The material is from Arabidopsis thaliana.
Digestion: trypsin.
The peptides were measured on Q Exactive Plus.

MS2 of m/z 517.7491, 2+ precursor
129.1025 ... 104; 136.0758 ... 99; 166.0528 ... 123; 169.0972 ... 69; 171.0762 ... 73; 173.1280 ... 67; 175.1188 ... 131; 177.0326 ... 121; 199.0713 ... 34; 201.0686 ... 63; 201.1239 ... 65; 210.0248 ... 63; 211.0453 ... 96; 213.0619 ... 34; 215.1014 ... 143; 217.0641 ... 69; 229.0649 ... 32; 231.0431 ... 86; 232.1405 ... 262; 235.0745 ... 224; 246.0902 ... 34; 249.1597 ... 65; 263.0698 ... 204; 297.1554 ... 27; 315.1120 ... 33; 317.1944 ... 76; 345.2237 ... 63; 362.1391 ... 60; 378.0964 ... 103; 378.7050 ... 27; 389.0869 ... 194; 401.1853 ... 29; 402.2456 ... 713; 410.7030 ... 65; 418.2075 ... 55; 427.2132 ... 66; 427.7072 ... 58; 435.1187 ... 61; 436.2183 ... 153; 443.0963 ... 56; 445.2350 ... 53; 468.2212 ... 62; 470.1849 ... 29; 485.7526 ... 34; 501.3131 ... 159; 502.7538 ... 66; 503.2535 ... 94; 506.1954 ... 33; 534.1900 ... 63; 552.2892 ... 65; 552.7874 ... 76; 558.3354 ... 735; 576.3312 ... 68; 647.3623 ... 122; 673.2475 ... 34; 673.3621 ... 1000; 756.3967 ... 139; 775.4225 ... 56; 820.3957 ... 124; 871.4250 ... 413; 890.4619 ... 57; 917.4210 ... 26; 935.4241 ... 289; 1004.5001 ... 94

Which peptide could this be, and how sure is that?
VN(deam)M(ox)DGVGIGR
Confidence: high

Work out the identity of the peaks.
175.1188 (y1), 215.1014 (b2), 232.1405 (y2), 235.0745 (N(deam)M(ox)-CO internal), 263.0698 (N(deam)M(ox) internal), 345.2237 (y3), 362.1391 (b3), 378.0964 (N(deam)M(ox)D internal), 378.7050 (y8-CH4SO++), 402.2456 (y4), 410.7030 (y8++), 435.1187 (N(deam)M(ox)DG internal), 436.2183 (y9-CH4SO++), 468.2212 (y9++), 470.1849 (b5-CH4SO), 485.7526 (precursor-CH4SO++), 501.3131 (y5), 534.1900 (b5), 558.3354 (y6), 673.2475 (b7-NH3), 673.3621 (y7), 756.3967 (y8-CH4SO), 820.3957 (y8), 871.4250 (y9-CH4SO), 917.4210 (y9-H2O), 935.4241 (y9)